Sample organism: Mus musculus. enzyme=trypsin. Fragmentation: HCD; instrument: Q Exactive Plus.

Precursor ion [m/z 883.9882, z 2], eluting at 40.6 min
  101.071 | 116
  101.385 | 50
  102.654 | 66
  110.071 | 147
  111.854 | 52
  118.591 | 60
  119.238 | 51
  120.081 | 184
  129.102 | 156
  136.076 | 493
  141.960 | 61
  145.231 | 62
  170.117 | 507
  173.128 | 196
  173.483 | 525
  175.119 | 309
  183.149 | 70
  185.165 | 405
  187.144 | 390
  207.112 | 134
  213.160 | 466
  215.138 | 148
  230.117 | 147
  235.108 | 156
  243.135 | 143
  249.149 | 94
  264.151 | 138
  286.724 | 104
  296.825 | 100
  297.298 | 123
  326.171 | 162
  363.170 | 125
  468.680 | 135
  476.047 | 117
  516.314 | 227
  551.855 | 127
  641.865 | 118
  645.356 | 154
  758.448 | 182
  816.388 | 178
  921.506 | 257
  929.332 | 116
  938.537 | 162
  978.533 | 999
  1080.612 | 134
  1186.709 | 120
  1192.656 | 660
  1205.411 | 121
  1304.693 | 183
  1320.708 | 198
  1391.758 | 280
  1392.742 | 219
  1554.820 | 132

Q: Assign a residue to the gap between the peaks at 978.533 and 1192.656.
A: The residue matching the gap of 214.123 is lysine (K) with hydroxyisobutyrylation, residue mass 214.132.

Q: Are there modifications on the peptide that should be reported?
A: Yes. To be listed: hydroxyisobutyrylation on K6.

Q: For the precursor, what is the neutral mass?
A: That works out to 1765.962 Da: (m/z − 1.00728) × 2.

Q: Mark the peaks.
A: [(175.119, "y1 +R"), (516.314, "y4 +ELV"), (645.356, "y5 +E"), (758.448, "y6 +L"), (921.506, "y7 +Y"), (978.533, "y8 +G"), (1192.656, "y9 +K(hib)"), (1320.708, "y10 +Q"), (1391.758, "y11 +A"), (1554.820, "y12 +Y"), (213.160, "b2 +IV"), (185.165, "a2"), (207.112, "internal YA-CO"), (215.138, "internal LE-CO"), (235.108, "internal YA"), (243.135, "internal LE"), (101.071, "Q immonium"), (136.076, "Y immonium")]

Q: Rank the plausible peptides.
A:
* IVYAQK(hib)GYLEELVR	0.90

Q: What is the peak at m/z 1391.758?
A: m/z 1391.758 is due to y11, that is, the last 11 residues (AQKGYLEELVR), charge 1+.

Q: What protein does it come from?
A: RUN domain-containing protein 3A (Rundc3a, O08576), residues 260 to 273.

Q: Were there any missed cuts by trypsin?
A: Count: 0.

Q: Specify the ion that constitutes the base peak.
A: Peak at m/z 978.533, assigned y8: the last 8 residues (GYLEELVR), charge 1+.